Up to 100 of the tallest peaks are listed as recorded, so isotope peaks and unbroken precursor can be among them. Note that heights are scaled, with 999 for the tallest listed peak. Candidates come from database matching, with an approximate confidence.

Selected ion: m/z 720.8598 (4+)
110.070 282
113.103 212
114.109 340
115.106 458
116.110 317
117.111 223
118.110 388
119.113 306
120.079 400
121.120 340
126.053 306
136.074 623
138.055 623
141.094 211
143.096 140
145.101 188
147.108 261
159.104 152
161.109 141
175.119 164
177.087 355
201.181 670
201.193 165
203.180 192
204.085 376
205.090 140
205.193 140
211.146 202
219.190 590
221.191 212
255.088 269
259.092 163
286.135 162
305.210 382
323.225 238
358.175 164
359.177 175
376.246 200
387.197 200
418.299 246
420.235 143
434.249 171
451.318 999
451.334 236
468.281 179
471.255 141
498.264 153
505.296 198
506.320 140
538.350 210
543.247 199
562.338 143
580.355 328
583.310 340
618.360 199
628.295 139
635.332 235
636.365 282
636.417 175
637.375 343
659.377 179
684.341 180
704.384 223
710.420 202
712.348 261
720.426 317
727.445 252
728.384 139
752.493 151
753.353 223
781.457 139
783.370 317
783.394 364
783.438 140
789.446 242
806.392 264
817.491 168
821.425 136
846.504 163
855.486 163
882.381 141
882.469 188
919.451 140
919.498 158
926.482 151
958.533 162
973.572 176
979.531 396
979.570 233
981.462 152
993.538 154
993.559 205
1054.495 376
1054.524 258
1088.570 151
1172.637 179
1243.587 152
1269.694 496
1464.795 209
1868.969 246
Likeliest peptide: [+304.2054]-YDEAVGDPSYPLPPGYQFEK[+304.2054], high
Formula: C120[13C]14H194N28[15N]2O40 | Calculated mass: 2879.4479 Da | Matched intensity: 32% | Bond coverage: 12 of 19 | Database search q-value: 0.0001 | Organism: Arachis hypogaea | Neutral mass: 2879.410 Da
Interpreted peaks: y1+ 451.318; y2+ 580.355; y3+ 727.445; y4+ 855.486; y7+ 1172.637; y8+ 1269.694; y8++ 635.332; b1+ 468.281; b2+ 583.310; b3+ 712.348; b4+ 783.394; b5+ 882.469; b7+ 1054.495; y3-NH3+ 710.420; a3+ 684.341; imm Y 136.074; tag reporter 113.103; tag reporter 114.109; tag reporter 115.106; tag reporter 116.110; tag reporter 117.111; tag reporter 118.110; tag reporter 119.113; tag reporter 121.120

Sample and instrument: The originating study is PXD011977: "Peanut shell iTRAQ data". Source species: Arachis hypogaea. Digestion: trypsin. Instrument of acquisition: TripleTOF 5600.